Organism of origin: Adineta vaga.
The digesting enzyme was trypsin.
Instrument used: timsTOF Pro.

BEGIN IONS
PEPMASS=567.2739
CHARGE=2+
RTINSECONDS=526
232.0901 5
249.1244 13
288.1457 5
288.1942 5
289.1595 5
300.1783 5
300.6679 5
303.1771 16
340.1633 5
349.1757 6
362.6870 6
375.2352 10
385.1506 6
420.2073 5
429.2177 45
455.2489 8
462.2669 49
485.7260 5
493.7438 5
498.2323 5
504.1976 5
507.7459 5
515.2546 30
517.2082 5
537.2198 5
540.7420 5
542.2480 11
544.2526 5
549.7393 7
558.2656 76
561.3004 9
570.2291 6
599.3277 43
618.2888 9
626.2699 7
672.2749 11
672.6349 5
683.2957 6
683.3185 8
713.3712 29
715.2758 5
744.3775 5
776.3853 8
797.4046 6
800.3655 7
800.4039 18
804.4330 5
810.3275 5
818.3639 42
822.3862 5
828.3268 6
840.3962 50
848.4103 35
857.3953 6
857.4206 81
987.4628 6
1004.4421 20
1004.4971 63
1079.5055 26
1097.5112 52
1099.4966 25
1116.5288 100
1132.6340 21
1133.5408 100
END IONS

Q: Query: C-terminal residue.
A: R = arginine.

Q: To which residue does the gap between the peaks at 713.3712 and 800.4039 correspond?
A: The residue mass of serine (S) is 87.0320, which matches the gap of 87.0327.

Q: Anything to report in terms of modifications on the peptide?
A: Nope.

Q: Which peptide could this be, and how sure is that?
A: EFGSNHSSLR
Conf.: confident, 99%

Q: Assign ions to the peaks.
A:
- a2, 249.1244
- y3, 375.2352
- y8-H2O++, 420.2073
- y8++, 429.2177
- y4, 462.2669
- y9-H2O++, 493.7438
- b5-H2O, 517.2082
- p-H2O++, 558.2656
- y5, 599.3277
- b6, 672.2749
- y6, 713.3712
- y7, 800.4039
- b8-H2O, 828.3268
- y8-NH3, 840.3962
- y8, 857.4206
- y9-NH3, 987.4628
- y9, 1004.4971
- p, 1133.5408

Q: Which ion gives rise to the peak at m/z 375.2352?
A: The peak at m/z 375.2352 is y3: the last 3 residues (SLR), charge 1+.